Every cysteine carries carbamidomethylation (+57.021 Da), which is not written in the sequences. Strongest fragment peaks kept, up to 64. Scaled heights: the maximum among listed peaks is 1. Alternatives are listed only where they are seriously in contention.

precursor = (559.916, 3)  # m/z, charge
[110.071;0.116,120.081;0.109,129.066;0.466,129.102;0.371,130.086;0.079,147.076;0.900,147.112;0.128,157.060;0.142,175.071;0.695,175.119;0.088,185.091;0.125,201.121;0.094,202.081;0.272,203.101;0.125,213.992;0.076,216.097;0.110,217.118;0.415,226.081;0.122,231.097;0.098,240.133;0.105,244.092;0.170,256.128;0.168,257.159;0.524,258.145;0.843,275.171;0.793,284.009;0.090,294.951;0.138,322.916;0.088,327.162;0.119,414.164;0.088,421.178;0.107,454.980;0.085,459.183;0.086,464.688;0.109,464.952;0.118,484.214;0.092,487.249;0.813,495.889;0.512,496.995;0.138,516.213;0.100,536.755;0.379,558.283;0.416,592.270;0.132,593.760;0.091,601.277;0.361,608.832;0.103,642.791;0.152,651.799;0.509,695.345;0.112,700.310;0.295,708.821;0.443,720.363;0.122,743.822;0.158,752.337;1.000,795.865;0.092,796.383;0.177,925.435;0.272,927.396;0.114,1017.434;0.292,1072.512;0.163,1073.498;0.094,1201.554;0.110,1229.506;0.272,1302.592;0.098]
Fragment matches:
147.112: y(1)
275.171: y(2)
487.249: y(4)
558.283: y(5)
695.345: y(6)
925.435: y(8)
1072.512: y(9)
536.755: y(9)^2+
1201.554: y(10)
601.277: y(10)^2+
1302.592: y(11)
651.799: y(11)^2+
708.821: y(12)^2+
752.337: y(13)^2+
175.071: b(2)
129.102: y(1)-18
130.086: y(1)-17
257.159: y(2)-18
258.145: y(2)-17
592.270: y(10)-18^2+
642.791: y(11)-18^2+
700.310: y(12)-17^2+
743.822: y(13)-17^2+
157.060: b(2)-18
244.092: b(3)-18
459.183: b(5)-18
147.076: a(2)
202.081: internal SN
203.101: internal TE-28
216.097: internal NT
231.097: internal TE
110.071: imm(H)
120.081: imm(F)
Sequences that fit:
1) SSSNTEFETHAPDQK	0.99
Chemical formula: C69H104N20O29
Calculated mass: 1676.7278 Da
Matched intensity: 70%
Protein: Partitioning defective 6 homolog beta (PARD6B, Q9BYG5)
Location: 347-361
Stretches of unproven order: E8-T9, P12-D13

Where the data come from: Species: Homo sapiens. Precursor fragmentation: HCD.